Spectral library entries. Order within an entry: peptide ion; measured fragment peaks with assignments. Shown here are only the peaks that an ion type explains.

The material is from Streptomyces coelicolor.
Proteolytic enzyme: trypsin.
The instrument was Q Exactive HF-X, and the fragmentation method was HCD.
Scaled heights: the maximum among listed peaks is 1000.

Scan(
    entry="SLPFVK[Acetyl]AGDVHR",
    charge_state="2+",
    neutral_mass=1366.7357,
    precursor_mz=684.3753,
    mz=np.array([110.072, 120.081, 126.091, 143.117, 173.128, 175.119, 201.123, 217.133, 242.150, 245.128, 270.180, 280.164, 298.175, 312.177, 341.219, 344.196, 411.246, 412.721, 417.249, 427.233, 445.245, 462.256, 514.302, 526.277, 535.789, 575.311, 583.294, 584.316, 585.338, 637.306, 654.331, 807.412, 824.436, 923.505, 1070.573, 1167.626]),
    h=np.array([100, 75, 276, 30, 566, 292, 136, 619, 41, 817, 85, 25, 75, 116, 27, 254, 304, 90, 64, 34, 48, 140, 166, 65, 107, 45, 435, 1000, 90, 23, 746, 30, 851, 607, 247, 298]),
    annotation=["Imm-H", "Imm-F", "Imm-K(ac)-NH3", "Imm-K(ac)", "a2", "y1", "b2", "internal PF-CO", "internal K[Acetyl]A", "internal PF", "a3", "b3-H2O", "b3", "y2", "internal VK[Acetyl]A", "internal PFV", "y3", "y7++", "a4", "b4-H2O", "b4", "y8++", "internal PFVK[Acetyl]", "y4", "y9++", "y10-H2O++", "y5", "y10++", "internal PFVK[Acetyl]A", "y6-NH3", "y6", "y7-NH3", "y7", "y8", "y9", "y10"]
)
Est. probability: 99%

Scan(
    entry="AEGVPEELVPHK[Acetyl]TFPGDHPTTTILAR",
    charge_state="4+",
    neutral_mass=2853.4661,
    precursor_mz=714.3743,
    mz=np.array([102.055, 110.071, 120.081, 126.091, 127.086, 155.081, 173.092, 175.119, 187.071, 199.107, 201.087, 227.102, 235.119, 240.097, 243.133, 258.108, 356.144, 372.175, 405.224, 436.764, 469.228, 505.294, 506.270, 568.297, 639.843, 644.342, 653.341, 674.419, 763.897, 775.468, 833.438, 848.955, 872.520, 917.482, 957.008, 966.011, 1009.580, 1015.550, 1278.680, 1425.746, 1526.792]),
    h=np.array([106, 262, 92, 141, 43, 95, 378, 128, 44, 177, 726, 290, 208, 43, 57, 1000, 474, 59, 107, 105, 604, 61, 57, 236, 184, 180, 137, 61, 48, 69, 243, 127, 435, 123, 104, 750, 185, 55, 200, 40, 53]),
    annotation=["Imm-E", "Imm-H", "Imm-F", "Imm-K(ac)-NH3", "internal PG-CO", "internal PG", "a2", "y1", "internal EG", "internal PT", "b2", "internal PE", "internal PH", "b3-H2O", "internal EL", "b3", "internal PEE", "internal EEL", "internal PHK[Acetyl]", "y8++", "internal PEEL", "y9++", "internal PHK[Acetyl]T", "internal PEELV", "y12++", "y17+++", "internal PHK[Acetyl]TF", "y6", "y14++", "y7", "y22+++", "y15++", "y8", "y16++", "y17-H2O++", "y17++", "y9", "y18++", "y12", "y13", "y14"]
)
Est. probability: 99%

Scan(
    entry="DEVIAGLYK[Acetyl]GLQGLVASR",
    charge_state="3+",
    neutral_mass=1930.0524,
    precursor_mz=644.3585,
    mz=np.array([101.071, 126.091, 136.075, 143.118, 171.114, 175.119, 185.128, 217.081, 228.135, 242.149, 245.076, 262.150, 299.171, 316.153, 333.188, 334.176, 341.218, 344.145, 356.708, 391.196, 432.256, 457.227, 504.284, 545.341, 602.361, 617.348, 713.392, 730.420, 843.510, 883.505, 900.525, 1070.627, 1233.698]),
    h=np.array([51, 446, 301, 129, 64, 166, 46, 318, 74, 167, 1000, 154, 42, 58, 203, 133, 72, 564, 51, 98, 194, 93, 79, 66, 525, 43, 63, 362, 98, 43, 666, 172, 87]),
    annotation=["Imm-Q", "Imm-K(ac)-NH3", "Imm-Y", "Imm-K(ac)", "internal GL", "y1", "internal IA", "a2", "internal K[Acetyl]G", "internal LQ", "b2", "y2", "internal GLQ", "a3", "y3", "internal YK[Acetyl]", "internal K[Acetyl]GL", "b3", "y7-H2O++", "internal YK[Acetyl]G", "y4", "b4", "internal GLYK[Acetyl]", "y5", "y6", "y11++", "y7-NH3", "y7", "y8", "y9-NH3", "y9", "y10", "y11"]
)
Est. probability: 99%